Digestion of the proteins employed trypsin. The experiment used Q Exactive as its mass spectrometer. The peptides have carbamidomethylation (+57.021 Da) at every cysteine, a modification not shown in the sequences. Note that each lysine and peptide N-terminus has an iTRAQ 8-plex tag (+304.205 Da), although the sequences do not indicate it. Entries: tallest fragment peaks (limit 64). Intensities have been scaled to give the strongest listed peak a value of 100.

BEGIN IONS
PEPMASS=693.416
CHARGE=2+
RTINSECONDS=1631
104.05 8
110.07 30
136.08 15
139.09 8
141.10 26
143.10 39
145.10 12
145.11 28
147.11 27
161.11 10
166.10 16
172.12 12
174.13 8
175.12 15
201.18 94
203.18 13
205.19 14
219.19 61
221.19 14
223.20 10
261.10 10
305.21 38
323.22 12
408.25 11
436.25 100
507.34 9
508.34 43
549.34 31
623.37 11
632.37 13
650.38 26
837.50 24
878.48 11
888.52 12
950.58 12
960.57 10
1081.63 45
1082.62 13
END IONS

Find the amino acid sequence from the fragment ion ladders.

The uncharged mass of the precursor at m/z 693.416 (2+) is 1384.817 Da.

For the y series, read from the C-terminus and start from water plus a proton (19.018):
y2 508.34: +489.32 = possibly G + K(+304.21) (order not shown)
y3 623.37: +115.03 = D
y5 837.50: +214.13 = possibly L/I + T (order not shown)
y6 950.58: +113.08 = L/I
Step from the final y ion to the whole peptide (MH+): 435.24 = M with the terminal +304.21

b ions read from the N-terminal end; the starting point is a proton (1.007):
b1 436.25: +435.24 = M with the terminal +304.21
b2 549.34: +113.09 = L/I
b3 650.38: +101.04 = T

From b 650.38, y 623.37 and the neutral mass: 113.08 = L/I

That gives MLTLD(489.32 Da); these steps do not settle the rest. Read L as L or I.

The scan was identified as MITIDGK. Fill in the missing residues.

- GK[iTRAQ8plex]: calculated 489.322, observed 489.32
Calculated mass 1384.821 Da; observed 1384.817 Da.

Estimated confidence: high, 95%
Matched peaks: 104.05 (imm M) | 305.21 (tag ion) | 408.25 (a1) | 436.25 (b1) | 508.34 (y2) | 549.34 (b2) | 623.37 (y3) | 632.37 (b3-H2O) | 650.38 (b3) | 837.50 (y5) | 950.58 (y6)